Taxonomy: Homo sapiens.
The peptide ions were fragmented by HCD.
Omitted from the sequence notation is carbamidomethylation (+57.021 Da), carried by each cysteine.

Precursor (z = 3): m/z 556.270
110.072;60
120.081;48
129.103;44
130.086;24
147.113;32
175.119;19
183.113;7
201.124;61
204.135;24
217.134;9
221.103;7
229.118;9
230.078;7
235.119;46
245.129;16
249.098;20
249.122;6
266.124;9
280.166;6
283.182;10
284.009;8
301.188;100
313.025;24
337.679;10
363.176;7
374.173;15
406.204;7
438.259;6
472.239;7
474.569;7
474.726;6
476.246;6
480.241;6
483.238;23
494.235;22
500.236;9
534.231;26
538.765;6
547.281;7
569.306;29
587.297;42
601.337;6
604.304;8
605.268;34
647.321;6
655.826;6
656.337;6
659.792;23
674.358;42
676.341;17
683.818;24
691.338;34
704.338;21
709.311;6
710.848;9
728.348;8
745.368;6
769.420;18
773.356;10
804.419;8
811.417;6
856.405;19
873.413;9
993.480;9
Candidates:
* DLQHPHQHPFEPGK - 0.90
Theoretical neutral mass: 1665.8012 Da; Bond coverage: 10 of 13; Residues whose order the peaks leave open: D1-L2, P9-E11
Annotation:
110.072;60 (immonium H)
120.081;48 (immonium F)
129.103;44 (y1-H2O)
130.086;24 (y1-NH3)
147.113;32 (y1)
175.119;19 (?)
183.113;7 (?)
201.124;61 (a2)
204.135;24 (y2)
217.134;9 (internal PF-CO)
221.103;7 (?)
229.118;9 (b2)
230.078;7 (?)
235.119;46 (internal HP)
245.129;16 (internal PF)
249.098;20 (?)
249.122;6 (?)
266.124;9 (internal QH)
280.166;6 (?)
283.182;10 (?)
284.009;8 (?)
301.188;100 (y3)
313.025;24 (?)
337.679;10 (y6^2)
363.176;7 (internal QHP)
374.173;15 (internal PFE)
406.204;7 (y7^2)
438.259;6 (?)
472.239;7 (?)
474.569;7 (?)
474.726;6 (?)
476.246;6 (?)
480.241;6 (y12^3)
483.238;23 (?)
494.235;22 (b4)
500.236;9 (internal QHPH)
534.231;26 (?)
538.765;6 (y9^2)
547.281;7 (?)
569.306;29 (?)
587.297;42 (y10^2)
601.337;6 (?)
604.304;8 (?)
605.268;34 (?)
647.321;6 (y11-NH3^2)
655.826;6 (y11^2)
656.337;6 (y6-H2O)
659.792;23 (?)
674.358;42 (y6)
676.341;17 (?)
683.818;24 (b11^2)
691.338;34 (?)
704.338;21 (?)
709.311;6 (?)
710.848;9 (y12-H2O^2)
728.348;8 (b6)
745.368;6 (?)
769.420;18 (?)
773.356;10 (?)
804.419;8 (?)
811.417;6 (y7)
856.405;19 (b7)
873.413;9 (?)
993.480;9 (b8)